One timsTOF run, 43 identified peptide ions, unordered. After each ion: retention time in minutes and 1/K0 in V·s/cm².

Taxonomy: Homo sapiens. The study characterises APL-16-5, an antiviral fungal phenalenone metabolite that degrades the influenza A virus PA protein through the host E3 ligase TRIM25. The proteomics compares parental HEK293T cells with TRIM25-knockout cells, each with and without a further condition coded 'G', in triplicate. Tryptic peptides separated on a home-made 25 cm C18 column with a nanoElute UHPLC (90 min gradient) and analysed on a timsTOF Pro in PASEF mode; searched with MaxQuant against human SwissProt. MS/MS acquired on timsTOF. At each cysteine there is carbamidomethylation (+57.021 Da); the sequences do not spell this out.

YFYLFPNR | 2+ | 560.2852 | 64.5 min | 0.881
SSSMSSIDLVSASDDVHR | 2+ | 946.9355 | 41.3 min | 1.232
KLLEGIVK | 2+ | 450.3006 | 29.0 min | 0.821
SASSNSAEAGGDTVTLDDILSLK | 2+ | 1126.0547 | 78.1 min | 1.248
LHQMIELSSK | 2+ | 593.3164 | 25.9 min | 0.929
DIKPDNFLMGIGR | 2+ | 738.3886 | 64.6 min | 1.014
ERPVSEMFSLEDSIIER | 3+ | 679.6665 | 69.4 min | 0.865
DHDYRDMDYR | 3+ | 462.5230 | 14.0 min | 0.776
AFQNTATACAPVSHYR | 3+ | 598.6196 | 23.3 min | 0.895
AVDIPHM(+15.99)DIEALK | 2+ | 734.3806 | 41.0 min | 1.039
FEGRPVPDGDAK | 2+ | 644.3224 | 12.2 min | 0.940
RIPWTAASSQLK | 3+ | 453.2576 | 33.9 min | 0.801
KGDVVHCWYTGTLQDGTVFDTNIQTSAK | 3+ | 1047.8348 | 60.1 min | 1.074
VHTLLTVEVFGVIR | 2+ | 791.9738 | 74.8 min | 1.094
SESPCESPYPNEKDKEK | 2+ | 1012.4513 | 8.3 min | 1.147
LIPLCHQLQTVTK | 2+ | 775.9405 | 41.1 min | 1.076
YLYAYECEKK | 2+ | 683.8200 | 20.3 min | 1.014
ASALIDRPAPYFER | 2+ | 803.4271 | 42.4 min | 1.102
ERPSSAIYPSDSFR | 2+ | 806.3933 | 30.0 min | 1.063
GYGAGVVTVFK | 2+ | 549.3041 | 48.1 min | 0.885
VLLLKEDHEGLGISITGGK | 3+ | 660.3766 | 52.3 min | 0.923
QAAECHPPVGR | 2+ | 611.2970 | 7.9 min | 0.902
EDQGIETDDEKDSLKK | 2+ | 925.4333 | 10.3 min | 1.112
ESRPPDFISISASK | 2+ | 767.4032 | 40.8 min | 1.014
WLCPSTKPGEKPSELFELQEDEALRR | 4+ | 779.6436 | 54.3 min | 1.012
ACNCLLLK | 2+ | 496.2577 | 31.1 min | 0.882
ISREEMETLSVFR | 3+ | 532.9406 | 51.3 min | 0.805
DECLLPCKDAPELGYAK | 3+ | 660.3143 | 48.2 min | 0.913
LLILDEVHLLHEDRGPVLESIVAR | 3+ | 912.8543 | 77.9 min | 1.078
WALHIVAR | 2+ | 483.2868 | 40.6 min | 0.852
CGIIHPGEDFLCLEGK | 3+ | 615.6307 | 61.0 min | 0.840
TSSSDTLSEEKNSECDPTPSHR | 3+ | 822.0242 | 9.8 min | 1.002
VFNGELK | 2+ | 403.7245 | 20.4 min | 0.770
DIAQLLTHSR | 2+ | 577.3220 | 46.5 min | 0.926
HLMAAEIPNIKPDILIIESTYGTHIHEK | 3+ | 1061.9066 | 72.0 min | 1.242
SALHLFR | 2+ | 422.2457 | 28.8 min | 0.804
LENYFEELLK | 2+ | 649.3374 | 78.1 min | 0.987
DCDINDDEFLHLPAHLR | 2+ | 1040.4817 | 58.8 min | 1.185
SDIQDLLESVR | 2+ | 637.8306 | 70.2 min | 0.928
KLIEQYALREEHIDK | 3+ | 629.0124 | 26.1 min | 0.862
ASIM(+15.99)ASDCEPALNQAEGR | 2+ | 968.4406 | 29.2 min | 1.144
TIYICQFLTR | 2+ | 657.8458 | 68.6 min | 0.971
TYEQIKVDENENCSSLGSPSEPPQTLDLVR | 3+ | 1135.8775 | 55.5 min | 1.094